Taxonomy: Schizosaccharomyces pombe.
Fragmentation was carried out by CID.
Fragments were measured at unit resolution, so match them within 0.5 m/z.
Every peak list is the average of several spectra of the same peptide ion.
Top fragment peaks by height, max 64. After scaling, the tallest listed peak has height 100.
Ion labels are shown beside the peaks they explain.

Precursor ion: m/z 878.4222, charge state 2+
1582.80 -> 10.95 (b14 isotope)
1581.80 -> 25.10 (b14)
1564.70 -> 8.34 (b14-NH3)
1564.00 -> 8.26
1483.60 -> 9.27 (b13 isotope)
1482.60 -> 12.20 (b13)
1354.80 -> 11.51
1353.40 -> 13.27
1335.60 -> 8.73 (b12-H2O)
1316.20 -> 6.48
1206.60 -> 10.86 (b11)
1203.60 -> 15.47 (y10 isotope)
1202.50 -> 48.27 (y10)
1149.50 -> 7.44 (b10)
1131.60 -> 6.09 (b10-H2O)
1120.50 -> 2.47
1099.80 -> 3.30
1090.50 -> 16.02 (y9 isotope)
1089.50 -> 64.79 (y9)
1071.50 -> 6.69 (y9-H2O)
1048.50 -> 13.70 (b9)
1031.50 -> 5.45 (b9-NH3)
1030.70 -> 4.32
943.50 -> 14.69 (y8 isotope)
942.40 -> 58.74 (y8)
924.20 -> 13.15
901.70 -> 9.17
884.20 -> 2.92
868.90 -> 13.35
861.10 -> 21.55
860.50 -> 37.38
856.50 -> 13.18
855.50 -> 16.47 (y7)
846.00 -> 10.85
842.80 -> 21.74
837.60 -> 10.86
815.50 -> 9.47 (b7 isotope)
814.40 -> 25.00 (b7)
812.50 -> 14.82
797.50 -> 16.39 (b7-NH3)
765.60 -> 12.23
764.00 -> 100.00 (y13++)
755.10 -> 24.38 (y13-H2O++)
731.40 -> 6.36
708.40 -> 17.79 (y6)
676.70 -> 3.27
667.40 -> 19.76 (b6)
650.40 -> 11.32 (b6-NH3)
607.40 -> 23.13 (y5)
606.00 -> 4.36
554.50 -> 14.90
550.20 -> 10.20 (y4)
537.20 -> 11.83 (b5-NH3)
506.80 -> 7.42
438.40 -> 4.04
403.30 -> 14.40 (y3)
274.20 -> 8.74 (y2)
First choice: DNPNLLFSM[+15.9949]TGFEVR
Est. probability: 99%
Molecular formula: C77H118N20O25S | Intensity explained: 71% | From protein: Pre-mRNA-splicing factor spp42 (spp42, O14187) | Location: 1206-1220 | Stretches of unproven order: D1-N2, P3-L5